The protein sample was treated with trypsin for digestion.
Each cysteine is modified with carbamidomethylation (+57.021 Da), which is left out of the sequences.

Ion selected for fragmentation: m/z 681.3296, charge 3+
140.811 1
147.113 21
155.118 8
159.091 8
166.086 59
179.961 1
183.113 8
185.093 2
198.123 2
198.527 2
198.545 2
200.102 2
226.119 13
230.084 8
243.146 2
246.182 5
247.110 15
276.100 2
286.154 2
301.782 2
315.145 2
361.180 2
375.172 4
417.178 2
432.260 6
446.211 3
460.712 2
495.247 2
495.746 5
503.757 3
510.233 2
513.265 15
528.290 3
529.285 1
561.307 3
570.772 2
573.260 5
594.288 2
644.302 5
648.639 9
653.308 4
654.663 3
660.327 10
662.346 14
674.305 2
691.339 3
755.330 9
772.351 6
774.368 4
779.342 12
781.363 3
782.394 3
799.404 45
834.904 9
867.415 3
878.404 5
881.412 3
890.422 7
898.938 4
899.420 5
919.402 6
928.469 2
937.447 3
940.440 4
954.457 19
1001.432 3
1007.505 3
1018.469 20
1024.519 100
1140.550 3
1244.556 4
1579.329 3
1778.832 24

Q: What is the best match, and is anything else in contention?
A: VM[Oxidation]QANKNTDPQHTEWVK
Posterior probability: 99%
Not ruled out: none found

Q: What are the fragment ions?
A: 147.11 = y1; 246.18 = y2; 432.26 = y3; 561.31 = y4; 662.35 = y5; 799.40 = y6; 1024.52 = y8; 247.11 = b2; 375.17 = b3; 446.21 = b4; 1018.47 = b9; 782.39 = y6-NH3; 1007.51 = y8-NH3; 503.76 = y8-H2O 2+; 1778.83 = y15-NH3; 183.11 = b2-CH4SO; 1001.43 = b9-NH3; 198.12 = internal PQ-CO; 200.10 = internal QA; 226.12 = internal PQ; 243.15 = internal NK; 276.10 = internal M[Oxidation]Q; 286.15 = internal WV; 417.18 = internal TEW; 159.09 = immonium W

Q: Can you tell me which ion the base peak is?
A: The signal at m/z 1024.519 is annotated y8: the last 8 residues (PQHTEWVK), charge 1+.

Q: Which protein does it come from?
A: Adenylyl cyclase-associated protein (SMACR_01847, A0A8S9A8E0), residues 197 to 213.

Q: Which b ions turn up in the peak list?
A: b2, b3, b4 and b9.